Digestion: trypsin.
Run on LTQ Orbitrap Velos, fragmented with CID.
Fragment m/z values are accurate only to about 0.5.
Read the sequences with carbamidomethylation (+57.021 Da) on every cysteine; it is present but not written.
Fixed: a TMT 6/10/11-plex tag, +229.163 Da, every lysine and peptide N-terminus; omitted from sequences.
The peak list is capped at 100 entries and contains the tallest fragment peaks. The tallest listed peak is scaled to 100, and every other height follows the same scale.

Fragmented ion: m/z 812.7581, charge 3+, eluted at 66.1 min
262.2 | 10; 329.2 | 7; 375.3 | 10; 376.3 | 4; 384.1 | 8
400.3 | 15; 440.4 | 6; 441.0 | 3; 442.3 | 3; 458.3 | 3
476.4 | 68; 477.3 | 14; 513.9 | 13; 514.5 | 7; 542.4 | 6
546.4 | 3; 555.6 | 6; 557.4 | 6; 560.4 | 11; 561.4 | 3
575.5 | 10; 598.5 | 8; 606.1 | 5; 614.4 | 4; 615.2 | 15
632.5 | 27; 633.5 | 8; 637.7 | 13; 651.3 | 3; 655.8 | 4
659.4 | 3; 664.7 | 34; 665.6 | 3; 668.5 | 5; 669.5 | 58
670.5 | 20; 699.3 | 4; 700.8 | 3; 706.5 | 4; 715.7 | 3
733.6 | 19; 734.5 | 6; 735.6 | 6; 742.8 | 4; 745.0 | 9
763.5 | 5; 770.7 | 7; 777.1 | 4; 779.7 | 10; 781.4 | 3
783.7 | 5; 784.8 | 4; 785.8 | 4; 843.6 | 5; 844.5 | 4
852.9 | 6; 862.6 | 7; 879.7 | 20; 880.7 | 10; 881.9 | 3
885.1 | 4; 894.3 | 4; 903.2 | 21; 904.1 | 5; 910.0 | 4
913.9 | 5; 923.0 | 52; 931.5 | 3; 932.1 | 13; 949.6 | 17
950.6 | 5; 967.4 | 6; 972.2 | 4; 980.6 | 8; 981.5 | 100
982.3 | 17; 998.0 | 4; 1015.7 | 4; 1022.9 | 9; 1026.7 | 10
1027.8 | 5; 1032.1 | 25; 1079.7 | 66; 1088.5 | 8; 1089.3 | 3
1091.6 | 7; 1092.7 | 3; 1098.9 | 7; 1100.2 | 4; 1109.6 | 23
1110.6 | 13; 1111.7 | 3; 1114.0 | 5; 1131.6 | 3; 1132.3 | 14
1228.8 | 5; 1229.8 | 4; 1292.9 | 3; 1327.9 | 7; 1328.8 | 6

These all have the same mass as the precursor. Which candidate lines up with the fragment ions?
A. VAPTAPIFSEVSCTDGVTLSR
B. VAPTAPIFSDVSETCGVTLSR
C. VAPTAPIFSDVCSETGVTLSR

Choose C, VAPTAPIFSDVCSETGVTLSR. Series b and y, matched ions: 13 for A, 18 for B and 20 for C.

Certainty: 0.99
Fragment matches:
981.5  b17++
476.4  y4
669.5  b5
664.7  b11++
632.5  y6
1109.6  y10
903.2  b15++
879.7  b7
670.5  b5 M+1
733.6  y7
949.6  y9
400.3  b2
615.2  b10++
477.3  y4 M+1
1110.6  y10 M+1
513.9  b8++
880.7  b7 M+1
575.5  y5
375.3  y3
779.7  y14++
1026.7  b8
262.2  y2
1022.9  b18-H2O++
1088.5  b19++
633.5  y6 M+1
598.5  b4
862.6  y8
329.2  b1
1327.9  b11
1328.8  b11 M+1
734.5  y7 M+1
950.6  y9 M+1
1027.8  b8 M+1
1228.8  b10
1229.8  b10 M+1
614.4  y6-H2O